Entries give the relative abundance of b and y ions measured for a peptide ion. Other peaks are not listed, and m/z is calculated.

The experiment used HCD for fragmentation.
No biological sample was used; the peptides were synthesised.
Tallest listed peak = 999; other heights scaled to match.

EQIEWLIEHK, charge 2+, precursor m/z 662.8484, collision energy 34
- 147.113 | 246 (y1)
- 258.108 | 999 (b2)
- 284.172 | 921 (y2)
- 371.193 | 101 (b3)
- 413.214 | 608 (y3)
- 500.235 | 58 (b4)
- 526.298 | 643 (y4)
- 534.298 | 65 (y8^2+)
- 639.382 | 645 (y5)
- 686.314 | 21 (b5)
- 799.398 | 35 (b6)
- 825.462 | 866 (y6)
- 954.504 | 828 (y7)
- 1067.588 | 635 (y8)
- 1178.584 | 27 (b9)

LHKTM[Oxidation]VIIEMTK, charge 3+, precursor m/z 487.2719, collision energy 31
- 147.113 | 619 (y1)
- 248.160 | 355 (y2)
- 251.150 | 368 (b2)
- 311.167 | 82 (y5^2+)
- 314.168 | 80 (b5^2+)
- 363.702 | 316 (b6^2+)
- 367.709 | 31 (y6^2+)
- 379.201 | 316 (y3)
- 420.244 | 262 (b7^2+)
- 476.786 | 80 (b8^2+)
- 508.244 | 441 (y4)
- 541.307 | 97 (b9^2+)
- 605.333 | 382 (y10^2+)
- 621.328 | 999 (y5)
- 627.328 | 107 (b5)
- 657.351 | 26 (b11^2+)
- 673.862 | 394 (y11^2+)
- 726.397 | 196 (b6)
- 734.412 | 403 (y6)
- 833.480 | 107 (y7)
- 839.481 | 64 (b7)
- 1081.563 | 110 (y9)

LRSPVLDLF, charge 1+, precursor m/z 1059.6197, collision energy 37
- 166.086 | 30 (y1)
- 270.192 | 236 (b2)
- 279.170 | 32 (y2)
- 357.224 | 143 (b3)
- 454.277 | 17 (b4)
- 553.346 | 62 (b5)
- 666.430 | 43 (b6)
- 703.403 | 21 (y6)
- 781.457 | 999 (b7)
- 894.541 | 35 (b8)

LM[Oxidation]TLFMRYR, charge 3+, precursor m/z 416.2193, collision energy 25
- 175.119 | 25 (y1)
- 247.645 | 3 (y3^2+)
- 261.127 | 44 (b2)
- 313.166 | 10 (y4^2+)
- 338.182 | 7 (y2)
- 362.174 | 10 (b3)
- 386.700 | 51 (y5^2+)
- 443.242 | 80 (y6^2+)
- 493.766 | 999 (y7^2+)
- 567.283 | 568 (y8^2+)
- 625.324 | 4 (y4)
- 772.392 | 7 (y5)
- 885.476 | 3 (y6)

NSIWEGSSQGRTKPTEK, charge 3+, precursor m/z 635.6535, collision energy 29
- 147.113 | 25 (y1)
- 202.082 | 109 (b2)
- 315.166 | 194 (b3)
- 474.256 | 30 (y4)
- 501.246 | 25 (b4)
- 638.336 | 320 (y12^2+)
- 702.857 | 342 (y13^2+)
- 795.897 | 999 (y14^2+)
- 852.439 | 266 (y15^2+)
- 895.955 | 21 (y16^2+)

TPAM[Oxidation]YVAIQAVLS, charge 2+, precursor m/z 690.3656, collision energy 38
- 106.050 | 74 (y1)
- 199.108 | 31 (b2)
- 219.134 | 146 (y2)
- 417.180 | 52 (b4)
- 580.244 | 91 (b5)
- 679.312 | 223 (b6)
- 750.349 | 999 (b7)
- 863.433 | 371 (b8)
- 991.492 | 87 (b9)
- 1062.529 | 73 (b10)

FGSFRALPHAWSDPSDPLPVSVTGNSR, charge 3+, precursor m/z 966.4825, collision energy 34
- 175.119 | 99 (y1)
- 205.097 | 27 (b2)
- 262.151 | 39 (y2)
- 292.129 | 18 (b3)
- 390.214 | 51 (b7^2+)
- 433.215 | 89 (y4)
- 438.740 | 162 (b8^2+)
- 458.746 | 96 (y9^2+)
- 507.269 | 536 (b9^2+)
- 534.263 | 170 (y5)
- 542.788 | 387 (b10^2+)
- 563.814 | 14 (y11^2+)
- 595.299 | 74 (b5)
- 621.328 | 14 (y12^2+)
- 633.331 | 98 (y6)
- 635.828 | 64 (b11^2+)
- 666.336 | 100 (b6)
- 679.344 | 87 (b12^2+)
- 713.370 | 31 (y14^2+)
- 720.363 | 320 (y7)
- 736.857 | 297 (b13^2+)
- 779.420 | 521 (b7)
- 819.432 | 98 (y8)
- 876.473 | 67 (b8)
- 886.413 | 109 (b16^2+)
- 916.485 | 999 (y9)
- 934.939 | 35 (b17^2+)
- 1013.532 | 194 (b9)
- 1029.569 | 61 (y10)
- 1084.569 | 123 (b10)
- 1126.621 | 897 (y11)
- 1241.648 | 57 (y12)
- 1270.648 | 27 (b11)
- 1328.680 | 40 (y13)
- 1425.733 | 255 (y14)
- 1472.707 | 153 (b13)
- 1627.792 | 27 (y16)
- 1771.819 | 31 (b16)

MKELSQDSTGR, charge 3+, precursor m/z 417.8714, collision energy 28
- 167.098 | 9 (y3^2+)
- 175.119 | 76 (y1)
- 210.614 | 39 (y4^2+)
- 232.140 | 233 (y2)
- 260.143 | 99 (b2)
- 268.127 | 35 (y5^2+)
- 295.154 | 38 (b5^2+)
- 332.156 | 21 (y6^2+)
- 333.188 | 428 (y3)
- 375.672 | 23 (y7^2+)
- 389.185 | 131 (b3)
- 416.697 | 39 (b7^2+)
- 420.220 | 844 (y4)
- 432.215 | 5 (y8^2+)
- 460.213 | 7 (b8^2+)
- 502.269 | 126 (b4)
- 535.247 | 999 (y5)
- 539.248 | 6 (b10^2+)
- 560.783 | 360 (y10^2+)
- 589.301 | 77 (b5)
- 663.306 | 92 (y6)
- 717.360 | 21 (b6)
- 750.338 | 54 (y7)
- 832.387 | 30 (b7)
- 863.422 | 38 (y8)
- 992.464 | 29 (y9)

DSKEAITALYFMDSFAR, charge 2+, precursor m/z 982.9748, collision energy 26
- 175.119 | 65 (y1)
- 246.156 | 45 (y2)
- 331.161 | 92 (b3)
- 460.204 | 224 (b4)
- 480.257 | 241 (y4)
- 531.241 | 276 (b5)
- 595.283 | 50 (y5)
- 644.325 | 623 (b6)
- 726.324 | 70 (y6)
- 745.373 | 223 (b7)
- 816.410 | 377 (b8)
- 873.392 | 478 (y7)
- 881.945 | 190 (y15^2+)
- 925.461 | 370 (y16^2+)
- 929.494 | 435 (b9)
- 1036.456 | 676 (y8)
- 1092.557 | 161 (b10)
- 1149.540 | 495 (y9)
- 1220.577 | 416 (y10)
- 1239.626 | 63 (b11)
- 1321.625 | 999 (y11)
- 1485.693 | 68 (b13)
- 1505.746 | 211 (y13)

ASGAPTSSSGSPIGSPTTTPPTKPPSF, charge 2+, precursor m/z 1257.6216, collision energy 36
- 159.076 | 11 (b2)
- 166.086 | 11 (y1)
- 216.098 | 51 (b3)
- 253.118 | 41 (y2)
- 287.135 | 49 (b4)
- 350.171 | 205 (y3)
- 384.188 | 14 (b5)
- 447.224 | 999 (y4)
- 485.235 | 12 (b6)
- 572.267 | 13 (b7)
- 575.319 | 60 (y5)
- 659.299 | 8 (b8)
- 676.366 | 8 (y6)
- 679.354 | 5 (y13^2+)
- 746.332 | 4 (b9)
- 773.419 | 27 (y7)
- 803.353 | 6 (b10)
- 870.472 | 372 (y8)
- 890.385 | 14 (b11)
- 928.475 | 3 (y19^2+)
- 971.520 | 12 (y9)
- 1072.567 | 5 (y10)
- 1100.522 | 8 (b13)
- 1244.575 | 5 (b15)
- 1270.668 | 29 (y12)
- 1357.700 | 6 (y13)
- 1414.721 | 19 (y14)
- 1527.805 | 3 (y15)
- 1624.858 | 18 (y16)
- 1711.890 | 3 (y17)
- 1855.944 | 3 (y19)

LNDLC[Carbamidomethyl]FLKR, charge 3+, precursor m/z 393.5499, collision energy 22
- 175.119 | 29 (y1)
- 208.653 | 3 (y3^2+)
- 228.134 | 74 (b2)
- 282.187 | 7 (y4^2+)
- 303.214 | 20 (y2)
- 343.161 | 36 (b3)
- 362.202 | 102 (y5^2+)
- 416.298 | 26 (y3)
- 418.744 | 177 (y6^2+)
- 456.245 | 2 (b4)
- 476.258 | 582 (y7^2+)
- 502.765 | 1 (b8^2+)
- 533.279 | 999 (y8^2+)
- 563.366 | 55 (y4)
- 723.397 | 67 (y5)
- 763.344 | 3 (b6)
- 836.481 | 17 (y6)
- 951.508 | 2 (y7)